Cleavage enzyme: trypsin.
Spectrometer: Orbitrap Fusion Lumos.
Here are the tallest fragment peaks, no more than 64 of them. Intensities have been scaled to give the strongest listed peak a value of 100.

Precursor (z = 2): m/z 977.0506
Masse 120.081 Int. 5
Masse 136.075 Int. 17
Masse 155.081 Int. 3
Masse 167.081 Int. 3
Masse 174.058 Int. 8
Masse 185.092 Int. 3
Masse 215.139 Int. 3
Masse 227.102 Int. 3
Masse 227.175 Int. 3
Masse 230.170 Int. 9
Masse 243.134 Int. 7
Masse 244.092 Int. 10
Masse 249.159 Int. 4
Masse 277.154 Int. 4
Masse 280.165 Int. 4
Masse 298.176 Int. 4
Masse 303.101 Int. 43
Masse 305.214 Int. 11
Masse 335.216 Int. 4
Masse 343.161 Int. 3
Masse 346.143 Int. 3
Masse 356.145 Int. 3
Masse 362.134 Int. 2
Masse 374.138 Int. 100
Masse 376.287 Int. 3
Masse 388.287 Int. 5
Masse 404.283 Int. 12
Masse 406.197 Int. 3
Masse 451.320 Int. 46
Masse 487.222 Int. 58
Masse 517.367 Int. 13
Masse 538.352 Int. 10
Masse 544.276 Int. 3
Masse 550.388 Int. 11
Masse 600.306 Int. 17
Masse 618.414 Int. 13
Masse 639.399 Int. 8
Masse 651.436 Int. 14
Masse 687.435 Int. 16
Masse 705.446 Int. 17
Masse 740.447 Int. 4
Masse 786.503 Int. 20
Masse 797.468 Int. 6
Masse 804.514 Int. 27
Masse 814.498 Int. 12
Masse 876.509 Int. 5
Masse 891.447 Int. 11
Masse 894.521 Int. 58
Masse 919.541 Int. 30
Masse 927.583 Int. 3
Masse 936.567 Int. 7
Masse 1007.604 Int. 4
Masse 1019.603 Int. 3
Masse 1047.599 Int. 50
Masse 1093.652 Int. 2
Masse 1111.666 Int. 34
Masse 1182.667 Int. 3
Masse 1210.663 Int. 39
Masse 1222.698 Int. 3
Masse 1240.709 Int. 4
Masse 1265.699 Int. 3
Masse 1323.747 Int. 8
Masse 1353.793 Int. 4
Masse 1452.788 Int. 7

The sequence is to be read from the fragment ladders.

The precursor's neutral mass is 1952.087 Da, given m/z 977.0506 and charge 2+.

y ions read from the C-terminal end; the starting point is water plus a proton (19.018):
y1 451.320: +432.302 = K(+304.21)
y2 550.388: +99.068 = V
y3 651.436: +101.048 = T
y4 814.498: +163.062 = Y
y5 927.583: +113.085 = L/I
y7 1111.666: +184.083 = a gap that could be P + S
y8 1240.709: +129.043 = E
y9 1353.793: +113.084 = L/I
Taking the last y ion from MH+ leaves 599.30 = a gap, left open

b ladder, read from the N-terminal end, beginning with a proton (1.007):
b1 174.058: +173.051 = M with the terminal +42.01
b2 303.101: +129.043 = E
b3 374.138: +71.037 = A
b4 487.222: +113.084 = L/I
b5 600.306: +113.084 = L/I

The steps fix [Acetyl]-MEALLLE[gap 184.083]LYTVK[TMTpro], where a mass stands for residues that they leave open. L is written for L/I.

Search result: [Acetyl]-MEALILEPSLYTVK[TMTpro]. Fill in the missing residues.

PS accounts for the 184.083 gap (calc. 184.085).
Total: 1952.086 Da calculated, 1952.087 Da from the precursor.

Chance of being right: 99%
Identified fragments: Imm-Y 136.075; internal PS-H2O 167.081; b1+ 174.058; internal PS 185.092; internal LE-CO 215.139; internal EP 227.102; internal LI 227.175; internal LE 243.134; internal LY-CO 249.159; internal LY 277.154; internal PSL-H2O 280.165; internal PSL 298.176; b2+ 303.101; whole tag 305.214; a3+ 346.143; b3+ 374.138; y1+ 451.320; b4+ 487.222; y2+ 550.388; b5+ 600.306; y3+ 651.436; y4-NH3+ 797.468; y4+ 814.498; y5+ 927.583; y7-H2O+ 1093.652; y7+ 1111.666; y8-H2O+ 1222.698; y8+ 1240.709; y9+ 1353.793
Likely also present: [TMTpro]-VLTSVDQYLELVGNSLPGTTSK[TMTpro] [z=3] - b2+ 517.367; y2+ 538.352; b3+ 618.414; y3+ 639.399; b4+ 705.446; y4+ 740.447; b5+ 804.514; y6+ 894.521; b6+ 919.541; y7+ 1007.604; b7+ 1047.599; b8+ 1210.663; y10+ 1265.699; b9+ 1323.747; b10+ 1452.788